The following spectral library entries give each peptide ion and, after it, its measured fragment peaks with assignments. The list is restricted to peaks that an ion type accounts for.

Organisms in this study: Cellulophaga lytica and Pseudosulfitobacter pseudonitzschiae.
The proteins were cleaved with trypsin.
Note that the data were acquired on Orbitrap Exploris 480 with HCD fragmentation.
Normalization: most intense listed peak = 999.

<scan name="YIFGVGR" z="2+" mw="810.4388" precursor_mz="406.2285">
<mz>112.087 120.081 136.076 158.093 175.119 205.097 215.114 232.142 249.160 268.152 277.155 304.166 314.183 331.209 371.203 388.231 518.273 535.299 648.384</mz>
<intensity>12 244 465 27 88 19 28 20 508 12 69 11 13 18 15 187 37 999 107</intensity>
<label>"immonium R-NH3" "immonium F" "immonium Y" "y1-NH3" "y1" "internal FG" "y2-NH3" "y2" "a2" "y5²⁺" "b2" "internal FGV" "y3-NH3" "y3" "y4-NH3" "y4" "y5-NH3" "y5" "y6"</label>
</scan>
Posterior probability: 0.99

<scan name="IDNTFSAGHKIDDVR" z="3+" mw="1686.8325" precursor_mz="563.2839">
<mz>110.071 175.120 201.124 229.117 274.187 389.215 549.287 617.325 622.825 673.348 721.856 730.368 745.419 778.874 779.370 787.882 939.500 1097.561</mz>
<intensity>219 213 375 212 999 263 223 185 372 188 257 427 189 192 272 720 209 175</intensity>
<label>"immonium H" "y1" "a2" "b2" "y2" "y3" "y10²⁺" "y5" "y11²⁺" "y12²⁺" "y13-NH3²⁺" "y13²⁺" "y6" "y14-H2O²⁺" "y14-NH3²⁺" "y14²⁺" "y8" "y10"</label>
</scan>
Posterior probability: 0.99

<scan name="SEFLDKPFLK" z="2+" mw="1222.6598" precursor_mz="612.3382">
<mz>120.081 129.102 130.087 147.113 189.087 217.082 260.198 364.150 376.186 430.767 559.816 632.416 702.339 747.440 860.524 1007.597 1060.532</mz>
<intensity>709 797 167 407 584 999 115 439 119 159 109 313 95 843 666 693 477</intensity>
<label>"immonium F" "y1-H2O" "y1-NH3" "y1" "a2" "b2" "y2" "b3" "internal FLD" "y7²⁺" "y9-H2O²⁺" "y5" "b6-H2O" "y6" "y7" "y8" "b9-NH3"</label>
</scan>
Posterior probability: 0.99

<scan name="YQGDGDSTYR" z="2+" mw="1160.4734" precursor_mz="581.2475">
<mz>136.076 175.119 275.103 292.130 490.709 526.262 698.315 813.330 853.340 870.359 981.390</mz>
<intensity>872 116 90 170 128 193 214 45 46 999 176</intensity>
<label>"immonium Y" "y1" "b2-NH3" "b2" "y9-H2O²⁺" "y4" "y6" "y7" "y8-NH3" "y8" "y9-NH3"</label>
</scan>
Posterior probability: 0.99

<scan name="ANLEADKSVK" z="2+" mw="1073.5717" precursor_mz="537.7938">
<mz>129.102 130.086 147.113 158.093 169.061 186.087 246.181 299.172 333.213 445.254 461.309 502.274 529.279 576.334 647.373 758.402 776.415 889.501</mz>
<intensity>327 172 433 106 203 999 331 166 101 312 188 247 198 142 690 156 865 569</intensity>
<label>"y1-H2O" "y1-NH3" "y1" "a2" "b2-NH3" "b2" "y2" "b3" "y3" "y8²⁺" "y4" "y9²⁺" "prec-NH3²⁺" "y5" "y6" "y7-H2O" "y7" "y8"</label>
</scan>
Posterior probability: 0.99